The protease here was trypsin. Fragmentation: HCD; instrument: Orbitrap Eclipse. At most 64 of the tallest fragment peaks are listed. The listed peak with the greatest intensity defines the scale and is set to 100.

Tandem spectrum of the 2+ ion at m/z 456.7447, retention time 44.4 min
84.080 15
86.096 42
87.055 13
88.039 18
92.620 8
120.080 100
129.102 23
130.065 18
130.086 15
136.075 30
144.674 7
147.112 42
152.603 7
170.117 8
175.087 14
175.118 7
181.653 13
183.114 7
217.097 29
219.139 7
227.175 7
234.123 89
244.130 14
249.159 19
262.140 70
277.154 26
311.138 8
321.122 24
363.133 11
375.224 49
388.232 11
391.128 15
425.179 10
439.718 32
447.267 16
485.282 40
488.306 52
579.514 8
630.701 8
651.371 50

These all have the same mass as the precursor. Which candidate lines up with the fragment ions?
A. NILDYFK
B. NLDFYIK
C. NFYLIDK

The peptide is NFYLIDK (C). Matches among the b and y ions: 1 for A, 1 for B and 6 for C.

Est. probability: 0.95
Fragment matches:
m/z 120.080: Imm-F
m/z 234.123: a2
m/z 262.140: y2
m/z 488.306: y4
m/z 651.371: y5
m/z 375.224: y3
m/z 147.112: y1
m/z 86.096: Imm-L/I
m/z 136.075: Imm-Y
m/z 277.154: internal YL
m/z 129.102: y1-H2O
m/z 249.159: internal YL-CO
m/z 88.039: Imm-D
m/z 130.086: y1-NH3
m/z 84.080: Imm-K-NH3
m/z 244.130: y2-H2O
m/z 87.055: a1
m/z 425.179: b3
m/z 311.138: internal FY
m/z 227.175: internal LI